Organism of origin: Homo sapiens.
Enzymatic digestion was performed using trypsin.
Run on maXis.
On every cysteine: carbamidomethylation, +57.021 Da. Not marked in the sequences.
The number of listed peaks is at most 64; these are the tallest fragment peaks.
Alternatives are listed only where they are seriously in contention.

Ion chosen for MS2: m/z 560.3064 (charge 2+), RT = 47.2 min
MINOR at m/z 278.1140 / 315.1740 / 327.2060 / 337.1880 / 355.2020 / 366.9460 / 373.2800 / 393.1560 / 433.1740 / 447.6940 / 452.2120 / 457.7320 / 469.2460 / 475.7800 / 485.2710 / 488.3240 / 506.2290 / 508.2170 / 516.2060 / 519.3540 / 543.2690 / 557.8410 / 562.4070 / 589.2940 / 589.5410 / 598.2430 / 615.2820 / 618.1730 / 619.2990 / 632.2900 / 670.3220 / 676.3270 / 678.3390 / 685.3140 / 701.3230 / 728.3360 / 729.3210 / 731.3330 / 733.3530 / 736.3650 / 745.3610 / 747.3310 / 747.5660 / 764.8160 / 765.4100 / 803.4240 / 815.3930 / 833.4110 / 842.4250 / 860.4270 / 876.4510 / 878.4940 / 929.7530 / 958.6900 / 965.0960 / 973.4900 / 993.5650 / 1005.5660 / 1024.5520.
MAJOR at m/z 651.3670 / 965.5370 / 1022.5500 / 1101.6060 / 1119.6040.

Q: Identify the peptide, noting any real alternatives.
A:
1) PGSINYDLLK	99%

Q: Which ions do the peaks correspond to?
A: 337.1880 -> b4-H2O | 355.2020 -> b4 | 373.2800 -> y3 | 452.2120 -> b5-NH3 | 469.2460 -> b5 | 615.2820 -> b6-NH3 | 651.3670 -> y5 | 729.3210 -> b7-H2O | 747.3310 -> b7 | 765.4100 -> y6 | 860.4270 -> b8 | 878.4940 -> y7 | 965.5370 -> y8 | 973.4900 -> b9 | 1022.5500 -> y9 | 1119.6040 -> prec

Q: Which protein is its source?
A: Plastin-2 (LCP1, P13796), residues 561 to 570.